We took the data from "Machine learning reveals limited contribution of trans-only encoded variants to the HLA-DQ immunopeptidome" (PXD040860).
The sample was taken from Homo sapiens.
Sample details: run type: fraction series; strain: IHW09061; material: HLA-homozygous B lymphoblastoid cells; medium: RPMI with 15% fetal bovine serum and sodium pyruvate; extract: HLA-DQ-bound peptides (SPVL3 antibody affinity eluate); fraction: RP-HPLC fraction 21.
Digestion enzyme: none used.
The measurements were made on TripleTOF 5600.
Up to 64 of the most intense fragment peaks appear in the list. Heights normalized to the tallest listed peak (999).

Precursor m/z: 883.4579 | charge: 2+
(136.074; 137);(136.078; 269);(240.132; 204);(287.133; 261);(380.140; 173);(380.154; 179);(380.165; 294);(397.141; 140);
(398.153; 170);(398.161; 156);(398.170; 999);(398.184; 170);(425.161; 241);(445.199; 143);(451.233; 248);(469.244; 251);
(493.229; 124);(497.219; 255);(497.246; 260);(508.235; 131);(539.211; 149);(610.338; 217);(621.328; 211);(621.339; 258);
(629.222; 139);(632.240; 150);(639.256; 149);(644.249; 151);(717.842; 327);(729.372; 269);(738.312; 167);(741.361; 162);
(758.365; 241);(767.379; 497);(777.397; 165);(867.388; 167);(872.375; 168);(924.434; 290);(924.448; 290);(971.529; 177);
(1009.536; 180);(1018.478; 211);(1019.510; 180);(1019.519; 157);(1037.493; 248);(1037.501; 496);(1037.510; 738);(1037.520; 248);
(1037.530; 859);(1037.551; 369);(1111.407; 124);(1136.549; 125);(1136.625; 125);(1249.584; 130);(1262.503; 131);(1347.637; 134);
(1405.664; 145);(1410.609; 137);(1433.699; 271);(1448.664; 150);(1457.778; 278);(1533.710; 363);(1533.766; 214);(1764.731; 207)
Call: SSLEKSYELPDGQVIT (fairly confident, 90%)
Modifications: none | Chemical formula: C77H124N18O29 | Calculated mass: 1764.8782 Da | Precursor error: +13.1 ppm | Share of listed intensity explained: 32% | Bond coverage: 6 of 15 | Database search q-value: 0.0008 | Residues whose order the peaks leave open: S1-Y7, P10-D11, G12-Q13, I15-T16
Assigned peaks: 136.074 = Y immonium, 380.140 = internal-SYE, 398.170 = internal-PDGQ, 493.229 = internal-SYEL, 508.235 = internal-EKSY, 717.842 = b13++, 729.372 = y7+, 758.365 = b14-H2O++, 767.379 = b14++, 777.397 = b7-H2O+, 924.434 = b8+, 971.529 = y9+, 1009.536 = a9+, 1019.510 = b9-H2O+, 1037.510 = b9+, 1249.584 = b11+, 1533.766 = b14+